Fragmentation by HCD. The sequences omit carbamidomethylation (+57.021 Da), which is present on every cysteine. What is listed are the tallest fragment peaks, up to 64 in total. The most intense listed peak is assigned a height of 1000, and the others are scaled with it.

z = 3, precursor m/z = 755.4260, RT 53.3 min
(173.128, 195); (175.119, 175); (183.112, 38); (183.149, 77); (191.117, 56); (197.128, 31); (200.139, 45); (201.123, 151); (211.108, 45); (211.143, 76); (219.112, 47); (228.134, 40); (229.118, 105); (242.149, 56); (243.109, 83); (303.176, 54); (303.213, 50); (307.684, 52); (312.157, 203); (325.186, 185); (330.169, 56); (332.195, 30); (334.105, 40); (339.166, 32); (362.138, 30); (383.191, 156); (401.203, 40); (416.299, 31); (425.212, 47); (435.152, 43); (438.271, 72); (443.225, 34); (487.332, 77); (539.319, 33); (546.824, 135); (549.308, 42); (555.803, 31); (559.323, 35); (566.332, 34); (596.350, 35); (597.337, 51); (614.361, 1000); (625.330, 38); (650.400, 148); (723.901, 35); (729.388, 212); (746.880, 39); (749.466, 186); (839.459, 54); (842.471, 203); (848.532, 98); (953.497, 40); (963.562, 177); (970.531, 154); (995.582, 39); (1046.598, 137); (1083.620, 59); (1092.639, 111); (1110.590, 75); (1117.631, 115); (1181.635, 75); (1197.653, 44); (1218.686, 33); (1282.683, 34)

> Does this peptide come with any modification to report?
No modification to report.

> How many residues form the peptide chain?
20 amino acid residues.

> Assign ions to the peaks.
y1 at 175.119; y2 at 303.176; y5 at 614.361; y5(2+) at 307.684; y6 at 729.388; y7 at 842.471; y8 at 970.531; y9 at 1083.620; y10 at 1197.653; b2 at 201.123; b4 at 443.225; y5-18 at 596.350; y5-17 at 597.337; y8-17 at 953.497; b2-18 at 183.112; b4-18 at 425.212; b6-18 at 625.330; b8-18 at 839.459; a2 at 173.128; int PL-28 at 183.149; int LN-28 at 200.139; int PL at 211.143; int LN at 228.134; int ID at 229.118; int LQ at 242.149; int NQ at 243.109; int PLN at 325.186; int PLNL at 438.271; int PLNLQ at 566.332

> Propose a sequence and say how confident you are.
  TVNQSLLTPLNLQIDPTIQR [confident, 99%]

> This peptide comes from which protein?
Keratin, type II cytoskeletal 6A (KRT6A, P02538), residues 139 to 158.